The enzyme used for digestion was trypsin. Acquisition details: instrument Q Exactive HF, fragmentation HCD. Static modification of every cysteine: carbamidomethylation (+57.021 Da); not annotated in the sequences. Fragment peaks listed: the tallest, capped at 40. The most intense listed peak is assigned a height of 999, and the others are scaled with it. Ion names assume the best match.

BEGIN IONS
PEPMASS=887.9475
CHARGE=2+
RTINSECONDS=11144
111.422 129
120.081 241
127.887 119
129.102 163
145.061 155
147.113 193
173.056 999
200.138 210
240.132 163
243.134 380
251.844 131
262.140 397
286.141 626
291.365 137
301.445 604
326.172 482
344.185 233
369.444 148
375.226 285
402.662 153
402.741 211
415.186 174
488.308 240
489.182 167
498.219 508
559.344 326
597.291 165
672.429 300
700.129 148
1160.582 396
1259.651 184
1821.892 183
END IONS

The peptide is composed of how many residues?
It has 15 residues.

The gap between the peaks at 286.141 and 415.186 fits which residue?
Observed difference: 129.045. Matching residue: glutamate (E). Residue mass: 129.043.

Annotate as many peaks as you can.
147.11 → y1
262.14 → y2
375.23 → y3
488.31 → y4
559.34 → y5
672.43 → y6
1160.58 → y10
1259.65 → y11
173.06 → b1
286.14 → b2
415.19 → b3
129.10 → y1-H2O
498.22 → b4-H2O
597.29 → b5-H2O
145.06 → a1
243.13 → int LE
326.17 → int LET-H2O
344.19 → int LET

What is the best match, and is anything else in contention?
[+43.0058]-ELETVCNDVLALLDK (90%)

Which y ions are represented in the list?
y1, y2, y3, y4, y5, y6, y10 and y11.

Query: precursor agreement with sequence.
The m/z calculates to 887.9482, so the error is -0.8 ppm.